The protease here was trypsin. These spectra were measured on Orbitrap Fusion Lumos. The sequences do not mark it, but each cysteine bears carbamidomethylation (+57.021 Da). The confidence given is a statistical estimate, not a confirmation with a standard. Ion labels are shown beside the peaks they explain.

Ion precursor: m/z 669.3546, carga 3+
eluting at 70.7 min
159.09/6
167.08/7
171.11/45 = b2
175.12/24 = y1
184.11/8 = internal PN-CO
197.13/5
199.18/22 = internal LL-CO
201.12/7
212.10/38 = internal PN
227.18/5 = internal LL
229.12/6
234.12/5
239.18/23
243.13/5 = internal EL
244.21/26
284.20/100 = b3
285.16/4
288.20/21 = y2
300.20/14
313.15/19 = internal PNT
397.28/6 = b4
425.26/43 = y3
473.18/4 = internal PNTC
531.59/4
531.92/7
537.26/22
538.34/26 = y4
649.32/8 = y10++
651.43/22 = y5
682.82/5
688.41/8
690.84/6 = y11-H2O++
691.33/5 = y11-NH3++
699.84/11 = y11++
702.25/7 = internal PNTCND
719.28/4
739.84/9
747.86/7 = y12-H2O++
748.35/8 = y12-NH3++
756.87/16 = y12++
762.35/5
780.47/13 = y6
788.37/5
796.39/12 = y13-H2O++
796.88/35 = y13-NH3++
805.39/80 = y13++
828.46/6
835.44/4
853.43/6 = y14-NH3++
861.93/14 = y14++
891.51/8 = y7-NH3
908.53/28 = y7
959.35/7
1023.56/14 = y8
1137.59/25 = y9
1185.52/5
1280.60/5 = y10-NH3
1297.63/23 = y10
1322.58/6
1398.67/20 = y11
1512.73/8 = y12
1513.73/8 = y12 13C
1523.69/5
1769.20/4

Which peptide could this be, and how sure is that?
GLLLPNTCNDQELLHLR
Conf.: 0.99

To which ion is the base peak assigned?
Ion b3 is the peak at m/z 284.20: the first 3 residues (GLL), charge 1+.

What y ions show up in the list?
y1, y2, y3, y4, y5, y6, y7, y8, y9, y10, y11, y12, y13 and y14.